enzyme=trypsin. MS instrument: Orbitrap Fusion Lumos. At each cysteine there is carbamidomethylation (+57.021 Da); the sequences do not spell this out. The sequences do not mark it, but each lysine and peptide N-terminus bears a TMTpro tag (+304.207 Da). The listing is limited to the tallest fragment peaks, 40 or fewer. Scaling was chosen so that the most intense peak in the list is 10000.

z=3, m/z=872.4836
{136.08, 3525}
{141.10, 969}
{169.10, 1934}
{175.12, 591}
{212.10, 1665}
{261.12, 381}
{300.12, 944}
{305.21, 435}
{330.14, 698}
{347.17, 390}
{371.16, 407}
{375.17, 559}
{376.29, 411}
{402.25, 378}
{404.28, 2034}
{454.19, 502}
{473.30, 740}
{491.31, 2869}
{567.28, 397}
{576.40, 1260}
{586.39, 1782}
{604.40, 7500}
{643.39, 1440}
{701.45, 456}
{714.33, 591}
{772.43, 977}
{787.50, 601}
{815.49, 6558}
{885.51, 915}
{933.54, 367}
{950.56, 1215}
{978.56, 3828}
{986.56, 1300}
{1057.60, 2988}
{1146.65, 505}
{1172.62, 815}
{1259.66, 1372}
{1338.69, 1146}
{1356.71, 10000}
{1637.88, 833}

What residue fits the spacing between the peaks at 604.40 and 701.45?
The gap amounts to 97.05; the matching residue is proline (P) at residue mass 97.05.

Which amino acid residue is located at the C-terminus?
R = arginine.

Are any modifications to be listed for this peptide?
The answer is no.

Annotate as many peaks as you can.
175.12 is y1 +R | 402.25 is y3 +NL | 643.39 is y5 +IQ | 772.43 is y6 +E | 885.51 is y7 +L | 986.56 is y8 +T | 1057.60 is y9 +A | 1172.62 is y10 +D | 1259.66 is y11 +S | 1356.71 is y12 +P | 1637.88 is y15 +PAI | 404.28 is b1 +V | 491.31 is b2 +S | 604.40 is b3 +L | 701.45 is b4 +P | 815.49 is b5 +N | 978.56 is b6 +Y | 1146.65 is b8 +PA | 1338.69 is y12-H2O | 473.30 is b2-H2O | 586.39 is b3-H2O | 376.29 is a1 | 576.40 is a3 | 787.50 is a5 | 950.56 is a6 | 141.10 is int(PA-CO) | 169.10 is int(PA) | 212.10 is int(PN) | 261.12 is int(YP) | 300.12 is int(PSD) | 371.16 is int(PSDA) | 375.17 is int(PNY) | 136.08 is imm(Y) | 305.21 is whole tag

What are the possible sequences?
VSLPNYPAIPSDATLEIQNLR
Probability correct: 99%